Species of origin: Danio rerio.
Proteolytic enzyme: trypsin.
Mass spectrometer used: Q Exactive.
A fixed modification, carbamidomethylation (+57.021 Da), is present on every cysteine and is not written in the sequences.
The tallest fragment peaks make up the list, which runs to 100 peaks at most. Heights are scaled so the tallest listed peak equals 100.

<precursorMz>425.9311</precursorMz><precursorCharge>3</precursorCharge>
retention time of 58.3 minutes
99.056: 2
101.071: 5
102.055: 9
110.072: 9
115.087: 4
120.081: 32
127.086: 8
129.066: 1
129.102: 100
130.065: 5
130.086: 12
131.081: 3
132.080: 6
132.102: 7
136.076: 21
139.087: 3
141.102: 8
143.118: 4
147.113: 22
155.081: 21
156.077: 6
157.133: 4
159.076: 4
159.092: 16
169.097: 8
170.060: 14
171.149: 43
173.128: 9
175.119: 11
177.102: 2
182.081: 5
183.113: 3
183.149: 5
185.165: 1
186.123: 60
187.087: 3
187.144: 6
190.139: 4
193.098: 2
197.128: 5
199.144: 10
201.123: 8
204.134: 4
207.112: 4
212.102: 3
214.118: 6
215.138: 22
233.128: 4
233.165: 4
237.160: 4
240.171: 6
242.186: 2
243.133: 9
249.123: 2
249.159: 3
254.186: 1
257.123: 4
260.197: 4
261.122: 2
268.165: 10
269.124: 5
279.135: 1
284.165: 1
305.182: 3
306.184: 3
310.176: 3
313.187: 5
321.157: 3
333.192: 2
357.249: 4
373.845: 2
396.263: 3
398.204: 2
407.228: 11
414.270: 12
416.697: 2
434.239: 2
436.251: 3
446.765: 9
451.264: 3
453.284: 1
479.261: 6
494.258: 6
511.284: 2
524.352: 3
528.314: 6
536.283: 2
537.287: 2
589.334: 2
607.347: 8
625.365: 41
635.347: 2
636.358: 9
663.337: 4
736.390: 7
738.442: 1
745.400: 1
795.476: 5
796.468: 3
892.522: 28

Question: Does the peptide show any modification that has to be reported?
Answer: Nope.

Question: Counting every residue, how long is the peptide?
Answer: Residues: 13.

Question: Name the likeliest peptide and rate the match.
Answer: VVGKPGIPNGPIK
Chance of being right: 99%
Other candidates: none found

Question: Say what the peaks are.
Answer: 129.102 = y1-18 | 130.086 = y1-17 | 147.113 = y1 | 171.149 = a2 | 199.144 = b2 | 242.186 = y2-18 | 260.197 = y2 | 268.165 = internal PGI | 269.124 = internal PNG | 313.187 = y6^2 | 357.249 = y3 | 396.263 = y4-18 | 414.270 = y4 | 446.765 = y9^2 | 451.264 = b10-18^2 | 479.261 = internal PGIPN | 511.284 = y5-17 | 528.314 = y5 | 536.283 = internal PGIPNG | 625.365 = y6 | 795.476 = y8 | 892.522 = y9